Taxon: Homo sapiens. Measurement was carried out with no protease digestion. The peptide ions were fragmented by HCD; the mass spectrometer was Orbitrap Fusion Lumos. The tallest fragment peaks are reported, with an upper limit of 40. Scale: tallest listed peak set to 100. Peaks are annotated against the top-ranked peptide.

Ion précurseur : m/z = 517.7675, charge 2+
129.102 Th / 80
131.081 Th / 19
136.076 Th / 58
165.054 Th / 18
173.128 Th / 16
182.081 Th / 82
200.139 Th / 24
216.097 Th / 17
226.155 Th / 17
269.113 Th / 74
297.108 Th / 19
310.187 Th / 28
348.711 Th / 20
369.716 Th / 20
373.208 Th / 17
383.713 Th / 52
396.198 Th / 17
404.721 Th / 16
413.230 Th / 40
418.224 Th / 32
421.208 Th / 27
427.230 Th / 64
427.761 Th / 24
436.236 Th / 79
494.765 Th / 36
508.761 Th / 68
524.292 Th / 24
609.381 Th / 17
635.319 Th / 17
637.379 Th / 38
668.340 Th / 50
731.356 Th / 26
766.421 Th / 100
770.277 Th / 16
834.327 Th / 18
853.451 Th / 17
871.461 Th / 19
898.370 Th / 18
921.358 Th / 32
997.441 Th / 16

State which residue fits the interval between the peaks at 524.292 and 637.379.
The observed gap, 113.087, agrees with the residue mass of leucine or isoleucine (L/I), 113.084.

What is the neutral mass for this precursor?
1033.520 Da. Working: subtract the proton mass 1.00728 from the m/z, then multiply by 2.

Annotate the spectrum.
mz,ion
182.081,y1
269.113,y2
396.198,b3
524.292,b4
637.379,b5
766.421,b6
383.713,b6 2+
853.451,b7
427.230,b7 2+
310.187,b5-H2O 2+
418.224,b7-H2O 2+
609.381,a5
508.761,precursor-H2O 2+
136.076,Imm-Y

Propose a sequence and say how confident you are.
[Gln->pyro-Glu]-QQRKLESY [99%]

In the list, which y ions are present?
y1 and y2.